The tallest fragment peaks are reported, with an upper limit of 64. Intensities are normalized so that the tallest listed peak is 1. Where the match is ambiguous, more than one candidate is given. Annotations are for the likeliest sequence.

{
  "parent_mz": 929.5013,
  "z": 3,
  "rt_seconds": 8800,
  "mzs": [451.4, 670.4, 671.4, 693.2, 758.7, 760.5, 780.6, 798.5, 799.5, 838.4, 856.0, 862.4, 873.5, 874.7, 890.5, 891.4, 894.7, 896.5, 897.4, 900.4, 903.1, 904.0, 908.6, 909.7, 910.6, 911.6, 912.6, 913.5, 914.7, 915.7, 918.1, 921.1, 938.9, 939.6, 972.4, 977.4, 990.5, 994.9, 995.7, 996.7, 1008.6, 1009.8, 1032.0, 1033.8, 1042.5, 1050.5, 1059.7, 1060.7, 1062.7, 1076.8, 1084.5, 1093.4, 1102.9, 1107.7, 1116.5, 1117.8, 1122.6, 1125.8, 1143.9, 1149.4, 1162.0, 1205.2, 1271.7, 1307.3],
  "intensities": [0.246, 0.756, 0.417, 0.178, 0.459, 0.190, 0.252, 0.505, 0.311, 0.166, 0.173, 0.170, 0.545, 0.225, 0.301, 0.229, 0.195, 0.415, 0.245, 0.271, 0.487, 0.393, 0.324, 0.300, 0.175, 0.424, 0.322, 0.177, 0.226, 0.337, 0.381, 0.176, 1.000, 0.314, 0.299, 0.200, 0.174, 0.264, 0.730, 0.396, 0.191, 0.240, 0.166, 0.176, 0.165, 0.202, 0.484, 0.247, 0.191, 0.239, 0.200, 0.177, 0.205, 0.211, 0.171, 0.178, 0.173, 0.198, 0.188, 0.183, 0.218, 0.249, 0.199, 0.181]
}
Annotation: [(670.4, "y6"), (798.5, "y7 +Q"), (911.6, "y8 +I"), (856.0, "y15^2+"), (1062.7, "y19^2+"), (890.5, "b6"), (977.4, "b7 +S"), (1076.8, "b8 +V"), (938.9, "b15^2+"), (1107.7, "b18^2+ +IQP"), (760.5, "b5-17"), (671.4, "y6 isotope"), (799.5, "y7 isotope")]
Candidate: (+304.21)-TGSINISVWDDVGNLIQPGDIIR
How sure: highly likely, 85%
Modified residues: a TMTpro tag on the N-terminus
Chemical formula: C117[13C]7H201N31[15N]2O39
Theoretical neutral mass: 2785.4935 Da
Precursor mass error: -4.1 ppm
Intensity explained: 27%
Bonds covered: 8 of 22
Neutral mass: 2785.482 Da
Order taken from the database: T1-I4, N5-I6, W9-L15, G19-R23

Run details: organism=Homo sapiens. Sample details: strain: HEK293T; material: cultured cells; extract: AHA-labelled newly synthesized proteins, streptavidin enrichment. Digestion of the proteins employed trypsin. Measured on Orbitrap Fusion Lumos (CID). MS2 resolution: low (0.5 m/z tolerance).